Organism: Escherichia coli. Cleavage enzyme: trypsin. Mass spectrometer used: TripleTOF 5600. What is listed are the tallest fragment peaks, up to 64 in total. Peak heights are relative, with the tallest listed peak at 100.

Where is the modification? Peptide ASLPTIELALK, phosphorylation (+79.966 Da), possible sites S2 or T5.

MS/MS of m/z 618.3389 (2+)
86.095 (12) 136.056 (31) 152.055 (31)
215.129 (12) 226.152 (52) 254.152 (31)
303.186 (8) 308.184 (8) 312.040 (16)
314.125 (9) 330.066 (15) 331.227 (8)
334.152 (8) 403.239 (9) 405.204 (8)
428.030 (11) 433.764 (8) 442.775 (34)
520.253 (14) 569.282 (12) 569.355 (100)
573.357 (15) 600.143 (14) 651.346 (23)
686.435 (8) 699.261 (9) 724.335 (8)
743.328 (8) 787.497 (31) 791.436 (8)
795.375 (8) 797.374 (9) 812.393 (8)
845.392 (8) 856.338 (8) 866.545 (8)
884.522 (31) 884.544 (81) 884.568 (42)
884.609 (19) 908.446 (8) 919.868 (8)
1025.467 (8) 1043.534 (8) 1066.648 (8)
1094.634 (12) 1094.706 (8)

Compatible with y8²⁺ at 442.775, y7 at 787.497 and y8 at 884.544: S2. Not compatible: T5. AS(ph)LPTIELALK, with S2 as the site.

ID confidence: 99%
Marked peaks: 569.36 parent-H3PO4²⁺ | 884.54 y8 | 442.78 y8²⁺ | 787.50 y7 | 254.15 b3-H3PO4 | 573.36 y5 | 86.10 Imm-L/I | 433.76 y8-H2O²⁺ | 686.44 y6 | 866.55 y8-H2O | 1066.65 y10-H3PO4